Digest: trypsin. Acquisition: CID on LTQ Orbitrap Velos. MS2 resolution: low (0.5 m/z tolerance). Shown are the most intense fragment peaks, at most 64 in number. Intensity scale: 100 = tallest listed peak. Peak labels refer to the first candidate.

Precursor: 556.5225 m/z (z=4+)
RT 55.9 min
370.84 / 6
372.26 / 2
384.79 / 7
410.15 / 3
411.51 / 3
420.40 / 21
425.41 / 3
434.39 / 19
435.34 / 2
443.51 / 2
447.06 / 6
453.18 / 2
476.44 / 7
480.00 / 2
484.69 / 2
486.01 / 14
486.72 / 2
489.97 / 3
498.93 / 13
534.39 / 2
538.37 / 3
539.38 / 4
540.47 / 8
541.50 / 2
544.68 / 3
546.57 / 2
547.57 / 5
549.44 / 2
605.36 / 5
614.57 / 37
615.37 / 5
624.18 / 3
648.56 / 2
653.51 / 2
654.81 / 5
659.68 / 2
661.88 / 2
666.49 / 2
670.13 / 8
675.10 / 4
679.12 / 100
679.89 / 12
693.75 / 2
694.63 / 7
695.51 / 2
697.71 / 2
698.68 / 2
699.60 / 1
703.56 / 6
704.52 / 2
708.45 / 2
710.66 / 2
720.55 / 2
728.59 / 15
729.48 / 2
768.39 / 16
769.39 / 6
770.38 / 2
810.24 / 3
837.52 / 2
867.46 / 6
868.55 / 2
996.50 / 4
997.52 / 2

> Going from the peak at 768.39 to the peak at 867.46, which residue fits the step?
The interval measures 99.07 and matches valine (V), residue mass 99.07.

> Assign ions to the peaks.
  614.57 y(9)(2+)
  679.12 y(10)(2+)
  728.59 y(11)(2+)
  486.01 y(11)(3+)
  605.36 b(5)
  768.39 b(6)
  867.46 b(7)
  434.39 b(7)(2+)
  996.50 b(8)
  498.93 b(8)(2+)
  670.13 y(10)-H2O(2+)
  769.39 b(6)+i
  868.55 b(7)+i
  997.52 b(8)+i

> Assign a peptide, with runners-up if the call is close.
DFRGEYVEIYNEELYRK
Posterior probability: 99%

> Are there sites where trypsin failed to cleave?
Yes, 2: after R3 and R16.

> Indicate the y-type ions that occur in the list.
y9, y10 and y11.